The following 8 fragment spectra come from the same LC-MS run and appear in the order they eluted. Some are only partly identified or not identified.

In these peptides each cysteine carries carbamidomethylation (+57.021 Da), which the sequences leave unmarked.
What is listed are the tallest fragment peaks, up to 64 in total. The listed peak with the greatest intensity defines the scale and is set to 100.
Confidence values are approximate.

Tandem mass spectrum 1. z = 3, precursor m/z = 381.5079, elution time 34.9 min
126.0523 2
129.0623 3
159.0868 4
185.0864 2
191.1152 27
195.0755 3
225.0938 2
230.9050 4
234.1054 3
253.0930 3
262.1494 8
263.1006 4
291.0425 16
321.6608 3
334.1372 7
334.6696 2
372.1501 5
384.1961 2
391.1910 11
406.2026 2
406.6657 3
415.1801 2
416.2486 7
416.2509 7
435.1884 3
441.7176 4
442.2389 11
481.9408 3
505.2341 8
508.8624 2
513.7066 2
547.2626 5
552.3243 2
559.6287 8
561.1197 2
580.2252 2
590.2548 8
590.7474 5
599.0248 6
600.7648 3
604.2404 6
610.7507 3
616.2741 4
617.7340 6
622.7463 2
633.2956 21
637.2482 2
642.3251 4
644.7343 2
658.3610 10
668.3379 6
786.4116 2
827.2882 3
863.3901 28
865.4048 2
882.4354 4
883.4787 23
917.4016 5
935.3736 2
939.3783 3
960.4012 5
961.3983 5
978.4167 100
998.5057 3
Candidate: EMDVDHPTAK
Estimated probability: 0.90
Next best: none close
Elemental formula: C47H75N13O18S
Bonds covered: 3 of 9
Protein match: Thermosome subunit alpha (CPM_1359, A0A1N5VEY8)
Protein positions: 70-79
Organism: Cuniculiplasma divulgatum
Explained peaks:
* 334.6696 = y6++
* 416.2509 = y4
* 441.7176 = y8++
* 668.3379 = y6
* 865.4048 = y8-NH3
* 882.4354 = y8
* 978.4167 = b9-H2O

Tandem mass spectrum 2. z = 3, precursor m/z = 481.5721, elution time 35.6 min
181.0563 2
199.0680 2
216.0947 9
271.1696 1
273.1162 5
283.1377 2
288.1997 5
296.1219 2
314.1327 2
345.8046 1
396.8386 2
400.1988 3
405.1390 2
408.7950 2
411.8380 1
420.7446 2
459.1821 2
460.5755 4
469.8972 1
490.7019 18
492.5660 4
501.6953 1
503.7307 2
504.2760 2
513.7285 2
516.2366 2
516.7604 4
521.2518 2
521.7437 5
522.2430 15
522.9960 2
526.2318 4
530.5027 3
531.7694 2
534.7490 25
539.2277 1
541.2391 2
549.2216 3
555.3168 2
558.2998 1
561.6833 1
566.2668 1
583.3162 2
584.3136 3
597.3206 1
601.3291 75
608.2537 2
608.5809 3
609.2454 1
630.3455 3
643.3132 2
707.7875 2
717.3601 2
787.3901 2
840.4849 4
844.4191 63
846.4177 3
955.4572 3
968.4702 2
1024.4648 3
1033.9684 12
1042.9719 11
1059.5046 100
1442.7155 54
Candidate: M(ox)QEPTPIKEEPK
Estimated probability: 0.75
Next best: none close
Explained peaks:
* 405.1390 = b3
* 420.7446 = y7++
* 584.3136 = y10++
* 630.3455 = y5
* 840.4849 = y7
* 1442.7155 = precursor

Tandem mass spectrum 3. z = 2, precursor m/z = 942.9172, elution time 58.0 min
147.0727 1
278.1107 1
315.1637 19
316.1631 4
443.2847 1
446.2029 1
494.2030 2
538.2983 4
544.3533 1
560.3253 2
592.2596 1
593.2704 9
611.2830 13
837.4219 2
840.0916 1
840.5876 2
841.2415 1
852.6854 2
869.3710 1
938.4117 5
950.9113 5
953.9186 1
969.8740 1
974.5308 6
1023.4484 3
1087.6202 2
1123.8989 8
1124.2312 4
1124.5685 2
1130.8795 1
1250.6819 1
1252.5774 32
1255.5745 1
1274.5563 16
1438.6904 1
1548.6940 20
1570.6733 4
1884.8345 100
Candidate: LSGGSHLSVM(ox)CEDGYTR
Estimated probability: 0.60
Next best: none close
Explained peaks:
* 315.1637 = b4
* 593.2704 = y5-H2O
* 611.2830 = y5
* 1274.5563 = b12
* 1570.6733 = y13

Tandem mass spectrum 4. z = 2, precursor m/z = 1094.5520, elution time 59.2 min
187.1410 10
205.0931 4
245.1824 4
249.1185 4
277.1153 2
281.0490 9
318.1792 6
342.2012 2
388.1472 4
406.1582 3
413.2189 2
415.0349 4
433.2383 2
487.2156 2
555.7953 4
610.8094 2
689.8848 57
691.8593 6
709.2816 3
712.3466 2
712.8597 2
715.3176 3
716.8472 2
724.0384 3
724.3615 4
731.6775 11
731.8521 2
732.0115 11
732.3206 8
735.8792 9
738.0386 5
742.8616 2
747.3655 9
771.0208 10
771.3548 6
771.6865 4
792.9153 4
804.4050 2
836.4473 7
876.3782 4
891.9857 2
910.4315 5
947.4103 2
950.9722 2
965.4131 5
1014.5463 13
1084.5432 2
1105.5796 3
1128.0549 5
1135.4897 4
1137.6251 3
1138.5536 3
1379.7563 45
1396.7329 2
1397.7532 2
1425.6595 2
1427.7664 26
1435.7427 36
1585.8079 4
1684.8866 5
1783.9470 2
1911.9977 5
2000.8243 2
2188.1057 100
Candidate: EFEVVDPEKTPLELEASQK
Estimated probability: 0.90
Next best: none close
Elemental formula: C97H154N22O35
Bonds covered: 6 of 18
Protein match: Succinate--CoA ligase [ADP-forming] subunit beta (sucC, A0A1N5VES4)
Protein positions: 213-231
Organism: Cuniculiplasma divulgatum
Explained peaks:
* 249.1185 = a2
* 277.1153 = b2
* 388.1472 = b3-H2O
* 406.1582 = b3
* 433.2383 = y4
* 487.2156 = b4-H2O
* 792.9153 = y14++
* 804.4050 = y7
* 891.9857 = y16++
* 1014.5463 = y9
* 1911.9977 = y17
* 2188.1057 = precursor

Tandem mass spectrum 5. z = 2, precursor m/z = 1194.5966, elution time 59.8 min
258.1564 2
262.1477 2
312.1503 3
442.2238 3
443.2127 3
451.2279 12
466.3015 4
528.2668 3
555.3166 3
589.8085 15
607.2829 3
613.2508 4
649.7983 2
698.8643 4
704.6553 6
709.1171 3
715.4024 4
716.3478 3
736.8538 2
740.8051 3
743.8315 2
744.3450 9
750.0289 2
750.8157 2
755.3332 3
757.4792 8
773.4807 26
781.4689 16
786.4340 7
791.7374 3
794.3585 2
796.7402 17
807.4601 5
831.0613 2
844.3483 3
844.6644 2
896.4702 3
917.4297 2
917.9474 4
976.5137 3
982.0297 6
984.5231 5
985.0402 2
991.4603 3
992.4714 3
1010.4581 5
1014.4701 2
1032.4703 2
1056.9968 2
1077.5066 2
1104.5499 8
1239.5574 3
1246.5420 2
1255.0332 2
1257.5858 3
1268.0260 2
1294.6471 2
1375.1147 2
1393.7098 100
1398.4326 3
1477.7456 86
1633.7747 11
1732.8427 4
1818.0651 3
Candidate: VDINITVGGPQGGGIDTSSNMISR
Estimated probability: 0.90
Next best: none close
Elemental formula: C98H166N30O37S
Bonds covered: 6 of 23
Protein match: 2-oxoglutarate synthase subunit KorA (CPM_1378, A0A1N5VI61)
Protein positions: 4-27
Organism: Cuniculiplasma divulgatum
Explained peaks:
* 262.1477 = y2
* 442.2238 = b4
* 555.3166 = b5
* 917.4297 = y19++
* 1010.4581 = y9
* 1633.7747 = y17
* 1732.8427 = y18

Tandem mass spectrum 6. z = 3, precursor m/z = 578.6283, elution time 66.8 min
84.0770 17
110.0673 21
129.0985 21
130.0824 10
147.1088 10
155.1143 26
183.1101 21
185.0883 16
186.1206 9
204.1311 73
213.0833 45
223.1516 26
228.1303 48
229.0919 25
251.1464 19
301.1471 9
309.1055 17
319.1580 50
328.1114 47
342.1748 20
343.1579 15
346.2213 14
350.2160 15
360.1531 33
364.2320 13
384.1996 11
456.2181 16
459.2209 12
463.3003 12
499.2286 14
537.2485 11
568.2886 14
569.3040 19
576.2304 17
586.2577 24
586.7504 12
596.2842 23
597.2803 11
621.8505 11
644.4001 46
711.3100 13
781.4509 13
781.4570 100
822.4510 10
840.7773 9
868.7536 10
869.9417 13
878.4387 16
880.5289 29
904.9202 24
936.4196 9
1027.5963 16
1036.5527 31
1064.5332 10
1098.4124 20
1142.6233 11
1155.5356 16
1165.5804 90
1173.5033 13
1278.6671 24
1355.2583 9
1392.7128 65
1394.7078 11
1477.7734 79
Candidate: NNINITEDQLDGLFK
Estimated probability: 0.90
Next best: none close
Elemental formula: C75H120N20O27
Bonds covered: 5 of 14
Protein match: Type III restriction-modification system subunit M (CSP5_1792, A0A1N5WEL5)
Protein positions: 192-206
Organism: Cuniculiplasma divulgatum
Explained peaks:
* 229.0919 = b2
* 342.1748 = b3
* 456.2181 = b4
* 569.3040 = b5
* 1064.5332 = y9
* 1165.5804 = y10
* 1278.6671 = y11
* 1392.7128 = y12

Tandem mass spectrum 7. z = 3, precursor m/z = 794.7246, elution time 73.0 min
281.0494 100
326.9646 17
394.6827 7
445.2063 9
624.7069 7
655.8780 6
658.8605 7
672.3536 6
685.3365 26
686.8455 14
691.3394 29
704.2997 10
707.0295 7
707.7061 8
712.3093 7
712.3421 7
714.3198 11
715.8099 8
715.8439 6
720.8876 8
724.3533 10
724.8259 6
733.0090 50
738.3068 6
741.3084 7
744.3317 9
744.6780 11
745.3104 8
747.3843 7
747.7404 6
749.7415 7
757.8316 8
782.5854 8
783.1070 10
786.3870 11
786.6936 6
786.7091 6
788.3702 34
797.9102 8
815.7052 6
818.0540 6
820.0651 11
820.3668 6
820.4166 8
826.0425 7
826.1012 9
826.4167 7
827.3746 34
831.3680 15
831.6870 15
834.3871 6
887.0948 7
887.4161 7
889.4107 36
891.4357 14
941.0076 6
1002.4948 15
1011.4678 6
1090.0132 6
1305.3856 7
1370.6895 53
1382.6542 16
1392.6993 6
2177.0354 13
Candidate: VQSNYVSLFNDIITPGECPTK
Estimated probability: 0.60
Next best: none close
Explained peaks:
* 394.6827 = y7++
* 445.2063 = y8++
* 691.3394 = b6
* 788.3702 = y7
* 889.4107 = y8
* 1002.4948 = y9

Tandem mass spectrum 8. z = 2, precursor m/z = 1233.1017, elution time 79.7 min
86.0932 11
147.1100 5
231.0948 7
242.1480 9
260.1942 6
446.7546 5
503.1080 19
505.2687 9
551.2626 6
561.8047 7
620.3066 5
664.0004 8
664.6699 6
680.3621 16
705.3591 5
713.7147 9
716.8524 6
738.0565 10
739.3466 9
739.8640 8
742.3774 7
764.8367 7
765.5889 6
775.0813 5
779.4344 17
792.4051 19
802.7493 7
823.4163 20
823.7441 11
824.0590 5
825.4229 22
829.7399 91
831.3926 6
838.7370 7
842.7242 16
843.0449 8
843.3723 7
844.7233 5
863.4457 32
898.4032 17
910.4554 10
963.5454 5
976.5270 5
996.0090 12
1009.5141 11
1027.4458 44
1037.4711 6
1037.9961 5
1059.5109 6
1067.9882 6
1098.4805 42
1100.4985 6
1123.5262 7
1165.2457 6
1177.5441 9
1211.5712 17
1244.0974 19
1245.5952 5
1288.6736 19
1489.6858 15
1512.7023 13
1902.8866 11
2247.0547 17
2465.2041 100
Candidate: IQETLTDDNFPNTIAGAISWMK
Estimated probability: 0.90
Next best: none close
Elemental formula: C109H169N27O36S
Bonds covered: 7 of 21
Protein match: 2-oxoglutarate synthase subunit KorA (CPM_1378, A0A1N5VI61)
Protein positions: 118-139
Organism: Cuniculiplasma divulgatum
Explained peaks:
* 147.1100 = y1
* 242.1480 = b2
* 551.2626 = y4
* 792.4051 = y7
* 863.4457 = y8
* 898.4032 = b8-H2O
* 976.5270 = y9
* 1177.5441 = b10
* 1288.6736 = y12
* 1489.6858 = b13
* 2465.2041 = precursor

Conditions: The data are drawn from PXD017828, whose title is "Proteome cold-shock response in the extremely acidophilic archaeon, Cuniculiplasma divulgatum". The specimen is from Cuniculiplasma divulgatum. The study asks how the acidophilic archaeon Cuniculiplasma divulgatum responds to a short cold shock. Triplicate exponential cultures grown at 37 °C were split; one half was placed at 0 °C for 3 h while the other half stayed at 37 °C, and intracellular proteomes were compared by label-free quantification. The sample: strain: S5 (JCM 30642T); material: cells; medium: modified DSMZ medium 88. The protein sample was treated with trypsin for digestion.